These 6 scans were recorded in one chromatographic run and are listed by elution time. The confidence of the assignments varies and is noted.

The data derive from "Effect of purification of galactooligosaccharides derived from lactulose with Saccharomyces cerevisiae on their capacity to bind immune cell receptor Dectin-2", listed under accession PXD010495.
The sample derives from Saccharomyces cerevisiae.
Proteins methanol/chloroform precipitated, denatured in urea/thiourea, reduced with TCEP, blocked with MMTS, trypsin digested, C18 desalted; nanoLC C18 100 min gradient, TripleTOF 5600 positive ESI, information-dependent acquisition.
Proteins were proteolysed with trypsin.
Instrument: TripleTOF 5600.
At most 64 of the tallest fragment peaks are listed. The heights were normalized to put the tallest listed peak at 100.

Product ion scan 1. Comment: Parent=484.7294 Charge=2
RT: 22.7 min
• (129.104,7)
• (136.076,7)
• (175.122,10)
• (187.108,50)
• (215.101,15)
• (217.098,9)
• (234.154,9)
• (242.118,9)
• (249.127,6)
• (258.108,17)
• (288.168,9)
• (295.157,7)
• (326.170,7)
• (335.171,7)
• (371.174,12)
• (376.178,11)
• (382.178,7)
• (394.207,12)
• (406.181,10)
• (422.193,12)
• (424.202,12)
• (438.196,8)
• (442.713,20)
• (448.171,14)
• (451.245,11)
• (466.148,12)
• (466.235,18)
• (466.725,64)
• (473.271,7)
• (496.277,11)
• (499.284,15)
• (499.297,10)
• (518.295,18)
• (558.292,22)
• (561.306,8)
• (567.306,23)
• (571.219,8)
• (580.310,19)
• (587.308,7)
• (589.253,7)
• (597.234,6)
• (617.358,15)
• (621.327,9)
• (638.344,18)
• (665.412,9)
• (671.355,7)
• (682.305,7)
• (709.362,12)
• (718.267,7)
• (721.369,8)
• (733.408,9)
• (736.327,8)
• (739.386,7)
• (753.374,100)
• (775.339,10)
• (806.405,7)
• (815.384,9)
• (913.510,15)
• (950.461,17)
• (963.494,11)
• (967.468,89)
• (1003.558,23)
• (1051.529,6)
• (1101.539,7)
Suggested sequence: none found

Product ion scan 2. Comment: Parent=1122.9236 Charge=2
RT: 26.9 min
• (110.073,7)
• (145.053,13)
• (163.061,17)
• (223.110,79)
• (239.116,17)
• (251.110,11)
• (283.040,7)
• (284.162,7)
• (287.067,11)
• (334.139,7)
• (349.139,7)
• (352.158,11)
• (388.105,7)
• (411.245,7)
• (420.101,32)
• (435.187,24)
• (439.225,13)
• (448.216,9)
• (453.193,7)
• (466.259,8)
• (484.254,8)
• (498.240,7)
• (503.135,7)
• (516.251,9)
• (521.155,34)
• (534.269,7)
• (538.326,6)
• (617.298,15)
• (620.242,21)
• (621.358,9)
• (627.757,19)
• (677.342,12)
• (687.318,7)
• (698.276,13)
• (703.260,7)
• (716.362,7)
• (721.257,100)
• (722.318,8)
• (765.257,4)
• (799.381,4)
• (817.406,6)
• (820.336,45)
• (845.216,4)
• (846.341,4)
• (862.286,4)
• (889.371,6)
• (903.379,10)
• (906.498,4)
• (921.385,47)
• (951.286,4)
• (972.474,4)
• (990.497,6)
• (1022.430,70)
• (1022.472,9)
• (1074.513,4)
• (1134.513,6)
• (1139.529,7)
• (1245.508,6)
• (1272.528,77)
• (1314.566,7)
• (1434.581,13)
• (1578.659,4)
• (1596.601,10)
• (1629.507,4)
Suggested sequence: no peptide assigned

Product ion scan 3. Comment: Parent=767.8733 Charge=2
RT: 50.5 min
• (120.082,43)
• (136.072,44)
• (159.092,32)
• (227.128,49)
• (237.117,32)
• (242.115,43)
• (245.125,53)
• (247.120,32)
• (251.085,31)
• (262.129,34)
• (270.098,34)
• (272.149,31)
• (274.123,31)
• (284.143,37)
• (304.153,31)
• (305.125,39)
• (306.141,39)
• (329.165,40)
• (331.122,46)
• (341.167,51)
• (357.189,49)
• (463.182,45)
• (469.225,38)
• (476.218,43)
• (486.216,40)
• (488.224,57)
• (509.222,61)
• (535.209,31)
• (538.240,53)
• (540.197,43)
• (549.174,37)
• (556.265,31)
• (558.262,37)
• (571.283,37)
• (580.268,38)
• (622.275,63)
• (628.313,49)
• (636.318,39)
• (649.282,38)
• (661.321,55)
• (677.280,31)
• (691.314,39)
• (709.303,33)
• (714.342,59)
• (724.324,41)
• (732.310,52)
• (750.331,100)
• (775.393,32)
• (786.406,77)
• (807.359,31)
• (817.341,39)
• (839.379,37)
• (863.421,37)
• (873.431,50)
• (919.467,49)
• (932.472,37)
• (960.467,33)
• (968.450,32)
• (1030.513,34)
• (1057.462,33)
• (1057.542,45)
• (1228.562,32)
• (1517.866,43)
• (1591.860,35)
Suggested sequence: unassigned

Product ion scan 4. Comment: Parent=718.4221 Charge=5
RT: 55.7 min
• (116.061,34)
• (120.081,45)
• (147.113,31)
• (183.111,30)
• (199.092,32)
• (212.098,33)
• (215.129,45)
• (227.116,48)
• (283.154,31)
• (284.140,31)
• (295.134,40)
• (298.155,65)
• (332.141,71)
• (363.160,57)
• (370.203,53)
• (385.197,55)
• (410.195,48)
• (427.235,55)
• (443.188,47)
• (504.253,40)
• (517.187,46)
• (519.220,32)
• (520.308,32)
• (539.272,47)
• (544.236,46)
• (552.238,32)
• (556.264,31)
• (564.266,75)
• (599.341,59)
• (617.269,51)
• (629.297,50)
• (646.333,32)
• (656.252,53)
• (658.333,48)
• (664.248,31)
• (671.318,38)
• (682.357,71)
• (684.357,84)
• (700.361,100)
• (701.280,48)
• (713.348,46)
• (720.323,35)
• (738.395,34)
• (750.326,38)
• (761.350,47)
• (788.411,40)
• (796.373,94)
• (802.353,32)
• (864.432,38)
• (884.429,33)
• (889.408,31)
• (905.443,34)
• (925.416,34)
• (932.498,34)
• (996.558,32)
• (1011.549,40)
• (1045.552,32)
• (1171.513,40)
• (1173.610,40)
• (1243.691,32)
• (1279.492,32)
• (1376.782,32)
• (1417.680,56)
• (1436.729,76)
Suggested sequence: none found

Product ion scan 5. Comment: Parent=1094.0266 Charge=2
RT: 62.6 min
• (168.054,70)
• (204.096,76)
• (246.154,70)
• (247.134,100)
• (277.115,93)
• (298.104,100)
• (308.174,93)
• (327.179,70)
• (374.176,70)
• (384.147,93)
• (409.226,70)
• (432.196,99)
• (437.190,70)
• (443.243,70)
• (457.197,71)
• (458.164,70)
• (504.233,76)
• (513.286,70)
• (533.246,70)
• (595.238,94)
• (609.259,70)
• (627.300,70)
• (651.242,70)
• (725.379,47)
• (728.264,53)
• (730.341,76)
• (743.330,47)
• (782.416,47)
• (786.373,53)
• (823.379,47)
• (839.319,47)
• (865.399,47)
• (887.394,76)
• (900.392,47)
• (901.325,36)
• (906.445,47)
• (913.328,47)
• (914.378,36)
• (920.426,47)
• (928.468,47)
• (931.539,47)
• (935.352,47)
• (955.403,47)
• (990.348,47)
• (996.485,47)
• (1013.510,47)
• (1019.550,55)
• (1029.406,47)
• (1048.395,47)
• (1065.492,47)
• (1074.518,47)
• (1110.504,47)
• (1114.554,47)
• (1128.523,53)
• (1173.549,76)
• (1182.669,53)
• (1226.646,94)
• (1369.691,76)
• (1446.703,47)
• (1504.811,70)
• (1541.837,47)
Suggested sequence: none found

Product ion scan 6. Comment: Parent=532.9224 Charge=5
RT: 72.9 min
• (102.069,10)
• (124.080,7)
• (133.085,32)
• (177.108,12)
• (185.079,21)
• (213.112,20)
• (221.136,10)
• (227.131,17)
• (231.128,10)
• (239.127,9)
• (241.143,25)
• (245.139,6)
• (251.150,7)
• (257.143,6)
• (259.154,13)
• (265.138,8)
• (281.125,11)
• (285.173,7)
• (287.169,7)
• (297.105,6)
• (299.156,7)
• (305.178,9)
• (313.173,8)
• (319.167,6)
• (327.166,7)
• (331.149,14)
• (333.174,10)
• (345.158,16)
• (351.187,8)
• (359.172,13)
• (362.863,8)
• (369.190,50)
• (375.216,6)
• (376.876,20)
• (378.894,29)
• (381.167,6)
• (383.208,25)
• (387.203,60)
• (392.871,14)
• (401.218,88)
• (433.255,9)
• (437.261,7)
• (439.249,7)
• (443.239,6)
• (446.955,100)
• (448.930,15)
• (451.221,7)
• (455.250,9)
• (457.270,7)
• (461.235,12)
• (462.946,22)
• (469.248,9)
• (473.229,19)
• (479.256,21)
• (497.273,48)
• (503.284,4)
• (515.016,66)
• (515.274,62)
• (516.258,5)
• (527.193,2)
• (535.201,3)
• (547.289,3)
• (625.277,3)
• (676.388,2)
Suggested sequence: none found